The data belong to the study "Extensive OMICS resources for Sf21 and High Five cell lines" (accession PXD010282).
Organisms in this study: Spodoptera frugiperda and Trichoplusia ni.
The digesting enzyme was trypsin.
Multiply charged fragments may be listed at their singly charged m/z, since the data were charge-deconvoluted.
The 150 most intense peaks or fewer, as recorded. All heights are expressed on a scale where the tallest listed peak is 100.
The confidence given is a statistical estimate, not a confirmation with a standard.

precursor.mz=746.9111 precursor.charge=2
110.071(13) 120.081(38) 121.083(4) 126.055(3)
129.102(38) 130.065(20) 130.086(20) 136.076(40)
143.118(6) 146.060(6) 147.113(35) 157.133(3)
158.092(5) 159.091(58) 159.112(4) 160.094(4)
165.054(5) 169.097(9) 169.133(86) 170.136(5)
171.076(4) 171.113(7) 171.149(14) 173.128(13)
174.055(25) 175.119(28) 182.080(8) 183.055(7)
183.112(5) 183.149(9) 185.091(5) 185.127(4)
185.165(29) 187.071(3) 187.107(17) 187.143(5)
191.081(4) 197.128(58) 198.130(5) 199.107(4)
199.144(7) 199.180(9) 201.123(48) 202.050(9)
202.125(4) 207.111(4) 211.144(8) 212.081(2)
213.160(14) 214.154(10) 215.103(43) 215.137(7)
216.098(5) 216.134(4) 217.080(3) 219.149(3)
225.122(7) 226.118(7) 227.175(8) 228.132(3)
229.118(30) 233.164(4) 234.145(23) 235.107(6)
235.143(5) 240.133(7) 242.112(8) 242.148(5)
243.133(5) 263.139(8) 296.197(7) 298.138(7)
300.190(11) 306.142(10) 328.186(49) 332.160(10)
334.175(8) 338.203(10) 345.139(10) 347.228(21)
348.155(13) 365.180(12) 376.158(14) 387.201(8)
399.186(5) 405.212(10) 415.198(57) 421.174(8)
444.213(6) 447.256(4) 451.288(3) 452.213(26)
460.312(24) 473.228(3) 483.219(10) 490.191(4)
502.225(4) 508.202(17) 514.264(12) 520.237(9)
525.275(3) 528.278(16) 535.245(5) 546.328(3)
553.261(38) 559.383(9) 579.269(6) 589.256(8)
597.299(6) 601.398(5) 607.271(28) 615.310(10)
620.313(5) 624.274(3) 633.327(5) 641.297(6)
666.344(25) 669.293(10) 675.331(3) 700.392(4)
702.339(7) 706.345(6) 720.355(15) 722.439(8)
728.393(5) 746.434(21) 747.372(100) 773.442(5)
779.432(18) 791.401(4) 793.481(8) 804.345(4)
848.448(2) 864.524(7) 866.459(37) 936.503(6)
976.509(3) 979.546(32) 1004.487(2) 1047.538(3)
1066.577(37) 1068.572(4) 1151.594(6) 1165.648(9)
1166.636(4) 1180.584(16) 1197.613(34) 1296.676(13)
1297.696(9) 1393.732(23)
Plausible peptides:
#1 VDIVSDAAYVILSK - 90%
Modified residues: none
Calculated monoisotopic mass: 1491.8185 Da
Precursor mass error: -7.2 ppm
Share of listed intensity explained: 24%
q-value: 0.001
Order not fixed by the main ion series: V1-D2
Ions assigned: y1-18 (129.102); y1-17 (130.086); immonium Y (136.076); y1 (147.113); a2 (187.107); b2 (215.103); y2-18 (216.134); y2 (234.145); a3 (300.190); internal-AAY (306.142); b3 (328.186); internal-AYV (334.175); internal-SDAA (345.139); y3 (347.228); internal-AAYV (405.212); internal-DAAY (421.174); y4 (460.312); y10-17^2+ (525.275); y5 (559.383); y6 (722.439); y7 (793.481); y8 (864.524); y9 (979.546); y10 (1066.577); y11 (1165.648)